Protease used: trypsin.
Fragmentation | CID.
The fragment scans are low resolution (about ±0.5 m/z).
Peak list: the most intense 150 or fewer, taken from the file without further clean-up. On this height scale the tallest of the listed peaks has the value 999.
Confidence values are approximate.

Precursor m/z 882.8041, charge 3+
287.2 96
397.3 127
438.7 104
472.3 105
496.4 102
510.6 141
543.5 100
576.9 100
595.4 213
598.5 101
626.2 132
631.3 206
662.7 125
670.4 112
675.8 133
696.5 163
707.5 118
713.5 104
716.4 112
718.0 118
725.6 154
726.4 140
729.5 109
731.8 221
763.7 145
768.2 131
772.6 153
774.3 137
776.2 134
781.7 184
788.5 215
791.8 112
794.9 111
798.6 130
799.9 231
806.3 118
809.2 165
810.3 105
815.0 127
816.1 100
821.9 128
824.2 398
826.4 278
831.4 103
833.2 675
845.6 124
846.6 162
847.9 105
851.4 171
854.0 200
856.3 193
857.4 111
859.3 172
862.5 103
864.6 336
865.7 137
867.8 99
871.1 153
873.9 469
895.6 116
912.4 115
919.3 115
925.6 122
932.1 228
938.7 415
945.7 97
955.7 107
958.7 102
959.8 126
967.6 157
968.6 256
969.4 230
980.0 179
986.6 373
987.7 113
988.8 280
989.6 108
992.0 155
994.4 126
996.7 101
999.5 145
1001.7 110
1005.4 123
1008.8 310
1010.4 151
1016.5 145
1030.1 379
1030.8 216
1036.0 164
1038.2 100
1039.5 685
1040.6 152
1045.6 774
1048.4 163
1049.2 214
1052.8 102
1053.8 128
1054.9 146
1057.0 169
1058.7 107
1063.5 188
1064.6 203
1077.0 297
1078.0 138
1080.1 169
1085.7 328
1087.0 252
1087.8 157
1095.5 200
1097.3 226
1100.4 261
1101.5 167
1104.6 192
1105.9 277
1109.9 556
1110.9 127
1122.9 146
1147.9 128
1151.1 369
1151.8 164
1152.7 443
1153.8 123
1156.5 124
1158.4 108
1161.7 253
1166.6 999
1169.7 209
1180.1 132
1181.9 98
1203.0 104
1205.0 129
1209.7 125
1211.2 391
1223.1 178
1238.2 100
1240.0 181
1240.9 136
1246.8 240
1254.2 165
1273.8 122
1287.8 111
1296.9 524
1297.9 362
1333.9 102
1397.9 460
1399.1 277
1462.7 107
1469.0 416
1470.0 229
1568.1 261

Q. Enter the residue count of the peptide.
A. Residues: 23.

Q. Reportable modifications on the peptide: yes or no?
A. Yes. Reportable: a heavy SILAC label on K12 and a heavy SILAC label on K23.

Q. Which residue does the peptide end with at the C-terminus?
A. Lysine, i.e. K.

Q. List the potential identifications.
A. SNILELNEQGIK(+8)DVVEQQFEVAK(+8)
P(correct): 99%
Other candidates: none found

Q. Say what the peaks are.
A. 670.4: b_6, 729.5: y_6, 781.7: b_14(2+), 867.8: y_15(2+), 895.6: b_16(2+) or b_8-18, 932.1: y_16(2+), 959.8: b_17(2+), 986.6: y_8, 987.7: y_8 M+1, 1045.6: y_18(2+), 1085.7: y_9, 1097.3: b_19(2+), 1109.9: y_19(2+), 1152.7: b_20-18(2+), 1161.7: b_20(2+), 1166.6: y_20(2+), 1211.2: b_21(2+), 1246.8: b_22(2+), 1462.7: b_13

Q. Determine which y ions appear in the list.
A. y6, y8, y9, y15, y16, y18, y19 and y20.